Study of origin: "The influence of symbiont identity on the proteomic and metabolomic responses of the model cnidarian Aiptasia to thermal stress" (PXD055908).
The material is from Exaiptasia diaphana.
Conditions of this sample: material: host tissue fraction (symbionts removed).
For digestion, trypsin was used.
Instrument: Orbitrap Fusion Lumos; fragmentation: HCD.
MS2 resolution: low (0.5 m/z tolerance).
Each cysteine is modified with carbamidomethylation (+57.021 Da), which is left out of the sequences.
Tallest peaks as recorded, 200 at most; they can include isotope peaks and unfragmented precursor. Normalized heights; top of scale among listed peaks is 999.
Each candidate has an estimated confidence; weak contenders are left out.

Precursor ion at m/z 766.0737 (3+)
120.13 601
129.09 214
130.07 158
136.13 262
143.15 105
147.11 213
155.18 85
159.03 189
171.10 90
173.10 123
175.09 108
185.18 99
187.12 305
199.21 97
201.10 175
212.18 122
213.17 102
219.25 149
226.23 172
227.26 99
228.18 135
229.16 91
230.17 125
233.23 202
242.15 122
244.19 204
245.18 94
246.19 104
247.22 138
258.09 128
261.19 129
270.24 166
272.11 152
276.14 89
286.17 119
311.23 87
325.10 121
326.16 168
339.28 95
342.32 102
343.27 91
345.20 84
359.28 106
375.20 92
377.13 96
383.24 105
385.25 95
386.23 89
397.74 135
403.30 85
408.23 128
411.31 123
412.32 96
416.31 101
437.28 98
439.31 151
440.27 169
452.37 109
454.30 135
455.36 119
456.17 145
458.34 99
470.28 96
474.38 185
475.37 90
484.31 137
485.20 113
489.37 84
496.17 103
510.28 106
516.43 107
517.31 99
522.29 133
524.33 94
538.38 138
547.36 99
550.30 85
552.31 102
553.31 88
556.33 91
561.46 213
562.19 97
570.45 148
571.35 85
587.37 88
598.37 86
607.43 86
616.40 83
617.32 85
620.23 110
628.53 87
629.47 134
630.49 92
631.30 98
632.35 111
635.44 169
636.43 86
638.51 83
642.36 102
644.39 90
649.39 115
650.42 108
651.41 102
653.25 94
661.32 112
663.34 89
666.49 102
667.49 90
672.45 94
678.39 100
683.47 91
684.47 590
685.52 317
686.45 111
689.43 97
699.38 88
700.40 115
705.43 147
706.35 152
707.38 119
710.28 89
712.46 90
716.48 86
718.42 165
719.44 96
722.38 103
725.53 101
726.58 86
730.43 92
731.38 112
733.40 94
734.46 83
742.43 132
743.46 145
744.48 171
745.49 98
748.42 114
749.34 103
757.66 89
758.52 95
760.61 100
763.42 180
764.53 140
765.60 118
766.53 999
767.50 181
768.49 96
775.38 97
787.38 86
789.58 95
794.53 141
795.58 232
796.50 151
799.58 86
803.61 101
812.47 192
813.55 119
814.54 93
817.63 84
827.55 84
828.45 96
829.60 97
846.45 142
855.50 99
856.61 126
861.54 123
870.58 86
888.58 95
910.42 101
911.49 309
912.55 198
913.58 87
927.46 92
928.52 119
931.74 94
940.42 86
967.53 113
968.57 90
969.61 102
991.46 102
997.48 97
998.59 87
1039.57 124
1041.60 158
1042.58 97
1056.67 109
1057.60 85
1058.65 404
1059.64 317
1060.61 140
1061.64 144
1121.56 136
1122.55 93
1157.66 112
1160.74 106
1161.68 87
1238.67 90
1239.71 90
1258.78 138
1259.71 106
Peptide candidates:
1) FIM(ox)GGLAGM(ox)GATVFVQPLDLVK 0.99
Error: -0.6 ppm
Intensity explained: 23%
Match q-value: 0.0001
Taxon: Exaiptasia diaphana
Neutral mass: 2295.199 Da
Order not shown by the fragments: F1-I2, L6-A7
Peak labels: immonium F 120.13; y1-H2O 129.09; y1 147.11; a2 233.23; y2 246.19; b2 261.19; y3 359.28; b3 408.23; y4 474.38; b5 522.29; b12-H2O 2+ 561.46; y5 587.37; b6-H2O 617.32; y6 684.47; y6 isotope 685.52; b7 706.35; b8 763.42; y7 812.47; y7 isotope 813.55; b9 910.42; y8 911.49; y8 isotope 912.55; b10 967.53; b10 isotope 968.57; b19 2+ 969.61; y9 1058.65; y9 isotope 1059.64; y10 1157.66; b13 1238.67; y11 1258.78; y11 isotope 1259.71